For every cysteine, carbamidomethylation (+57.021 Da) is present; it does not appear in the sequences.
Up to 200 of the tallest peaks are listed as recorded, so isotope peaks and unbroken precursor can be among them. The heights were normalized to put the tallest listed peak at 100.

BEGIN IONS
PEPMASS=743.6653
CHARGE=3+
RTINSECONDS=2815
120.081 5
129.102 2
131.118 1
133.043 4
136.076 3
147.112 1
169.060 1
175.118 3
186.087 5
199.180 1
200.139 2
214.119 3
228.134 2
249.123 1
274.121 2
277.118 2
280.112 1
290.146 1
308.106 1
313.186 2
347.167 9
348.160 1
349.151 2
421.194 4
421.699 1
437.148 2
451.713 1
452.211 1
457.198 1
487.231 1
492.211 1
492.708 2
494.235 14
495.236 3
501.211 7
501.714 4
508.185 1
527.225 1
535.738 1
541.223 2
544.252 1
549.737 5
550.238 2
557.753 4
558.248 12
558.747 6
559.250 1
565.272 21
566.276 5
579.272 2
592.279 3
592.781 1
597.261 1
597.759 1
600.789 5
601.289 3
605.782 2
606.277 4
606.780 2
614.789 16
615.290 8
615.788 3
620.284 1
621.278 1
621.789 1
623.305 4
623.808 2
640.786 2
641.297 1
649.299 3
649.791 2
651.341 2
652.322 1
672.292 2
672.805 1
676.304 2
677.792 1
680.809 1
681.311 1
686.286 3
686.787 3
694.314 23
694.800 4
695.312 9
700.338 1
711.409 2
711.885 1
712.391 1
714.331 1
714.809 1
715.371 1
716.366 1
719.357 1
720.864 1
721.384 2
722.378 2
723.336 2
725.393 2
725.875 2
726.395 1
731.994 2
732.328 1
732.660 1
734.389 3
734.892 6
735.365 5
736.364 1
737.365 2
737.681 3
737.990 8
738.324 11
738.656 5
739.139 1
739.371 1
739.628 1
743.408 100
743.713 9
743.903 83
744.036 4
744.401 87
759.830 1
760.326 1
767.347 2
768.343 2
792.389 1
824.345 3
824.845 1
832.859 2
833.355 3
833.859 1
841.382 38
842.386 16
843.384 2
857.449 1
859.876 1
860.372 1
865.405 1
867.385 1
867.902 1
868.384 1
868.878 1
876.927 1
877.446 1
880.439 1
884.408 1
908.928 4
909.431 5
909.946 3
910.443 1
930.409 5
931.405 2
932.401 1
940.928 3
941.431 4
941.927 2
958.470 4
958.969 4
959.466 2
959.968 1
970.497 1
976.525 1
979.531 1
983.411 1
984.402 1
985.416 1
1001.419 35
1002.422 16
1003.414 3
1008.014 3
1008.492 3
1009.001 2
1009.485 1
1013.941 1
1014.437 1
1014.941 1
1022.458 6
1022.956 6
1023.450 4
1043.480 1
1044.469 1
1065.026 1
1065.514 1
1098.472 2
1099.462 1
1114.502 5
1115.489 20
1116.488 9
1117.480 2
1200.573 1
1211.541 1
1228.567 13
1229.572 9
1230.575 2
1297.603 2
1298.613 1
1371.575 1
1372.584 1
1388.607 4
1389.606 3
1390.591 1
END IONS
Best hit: ANYFRDYANLCFEAFGDR 0.99
Modified residues: only the fixed ones; Monoisotopic mass: 2227.9745 Da; Precursor error: -0.2 ppm; Intensity explained: 51%; Cleavages seen: 15 of 17; Measured neutral mass: 2227.974 Da; Residues the ladder does not order: A1-N2, A8-N9
Fragment matches: y7 (841.382); y8 (1001.419); y6 (694.314); y5 (565.272); b9 (1115.489); y8+i (1002.422); b10^2 (614.789); y7+i (842.386); y4 (494.235); b10 (1228.567); b9^2 (558.248); precursor-NH3^3+i (738.324); b9+i (1116.488); y6+i (695.312); y3 (347.167); b10+i (1229.572); b10^2+i (615.290); precursor-NH3^3 (737.990); y8^2 (501.211); y16^2 (1022.458); y16^2+i (1022.956); b9^2+i (558.747); y5+i (566.276); b2 (186.087); imm F (120.081); b9-NH3^2 (549.737); b7 (930.409); precursor-NH3^3+2i (738.656); y9 (1114.502); imm C(cam) (133.043); b10-NH3^2 (606.277); y16^2+2i (1023.450); b11^2 (694.800); b11 (1388.607); y7^2 (421.194); y9^2 (557.753); y8^2+i (501.714); y15^2+i (941.431); y15^2 (940.928); y4+i (495.236); y1 (175.118); b11-NH3^2 (686.286); y7-NH3 (824.345); b11-NH3^2+i (686.787); b13^2+i (833.355); b11+i (1389.606); b10^2+2i (615.788); imm Y (136.076); b10-NH3^2+i (606.780); int. CFE (437.148); b6 (767.347); b6+i (768.343); b7+i (931.405); y7+2i (843.384); b10+2i (1230.575); b9-NH3 (1098.472); int. FE (277.118); b3 (349.151); b9-NH3^2+i (550.238); b8-NH3^2 (492.708); y15^2+2i (941.927); int. LC (274.121); b13^2 (832.859); y6-H2O (676.304); int. NL (228.134); b10-H2O^2 (605.782); int. NL-CO (200.139); y14^2 (867.385); a10 (1200.573); int. FE-CO (249.123); b11-NH3+i (1372.584); b2-NH3 (169.060); b10-NH3 (1211.541); b12-NH3^2+i (760.326); b9^2+2i (559.250); b11-NH3 (1371.575); b13^2+2i (833.859); b14-NH3^2 (859.876); y8-H2O (983.411); b12-NH3^2 (759.830); int. CF (308.106); y16-NH3^2 (1013.941); b5 (652.322); y8-H2O^2 (492.211); b7-NH3^2 (457.198); y2 (290.146); int. CFEA (508.185); int. CF-CO (280.112); y16-NH3^2+2i (1014.941); y16-NH3^2+i (1014.437); y7^2+i (421.699); b7+2i (932.401); b14-NH3^2+i (860.372)

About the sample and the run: Experimental condition: run type: standard. The fragments were produced by HCD. Sample: chemically synthesised peptides.